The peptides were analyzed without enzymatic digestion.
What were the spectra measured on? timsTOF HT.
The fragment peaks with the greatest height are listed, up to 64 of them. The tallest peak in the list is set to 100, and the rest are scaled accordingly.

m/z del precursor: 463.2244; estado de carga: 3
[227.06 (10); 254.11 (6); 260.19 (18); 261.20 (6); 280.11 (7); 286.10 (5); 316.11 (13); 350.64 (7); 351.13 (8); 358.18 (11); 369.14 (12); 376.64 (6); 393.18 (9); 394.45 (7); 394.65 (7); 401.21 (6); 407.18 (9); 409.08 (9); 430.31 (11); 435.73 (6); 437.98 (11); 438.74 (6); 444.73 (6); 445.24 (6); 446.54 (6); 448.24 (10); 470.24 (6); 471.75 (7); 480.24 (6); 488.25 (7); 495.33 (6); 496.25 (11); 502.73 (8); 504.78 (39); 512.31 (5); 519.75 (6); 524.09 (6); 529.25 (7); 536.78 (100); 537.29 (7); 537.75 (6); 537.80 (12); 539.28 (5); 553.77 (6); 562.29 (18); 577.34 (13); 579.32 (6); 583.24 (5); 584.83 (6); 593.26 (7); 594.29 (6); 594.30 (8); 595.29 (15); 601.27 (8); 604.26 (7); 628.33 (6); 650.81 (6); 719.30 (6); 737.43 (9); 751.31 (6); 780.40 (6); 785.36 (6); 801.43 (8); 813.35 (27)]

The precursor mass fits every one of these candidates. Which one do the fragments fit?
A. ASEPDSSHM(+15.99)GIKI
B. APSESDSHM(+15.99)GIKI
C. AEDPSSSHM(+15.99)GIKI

Pick C, AEDPSSSHM(+15.99)GIKI. Compare the matched b and y ions: 6 for A, 5 for B and 10 for C.

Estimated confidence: 99%
Annotation: 536.78 [y10^2+]; 504.78 [y10-CH4SO^2+]; 260.19 [y2]; 562.29 [y11-CH4SO^2+]; 577.34 [y5]; 316.11 [b3]; 430.31 [y4]; 737.43 [y7-CH4SO]; 801.43 [y7]; 488.25 [y9^2+]; 594.29 [y11^2+]; 435.73 [y8-H2O^2+]; 444.73 [y8^2+]; 401.21 [y7^2+]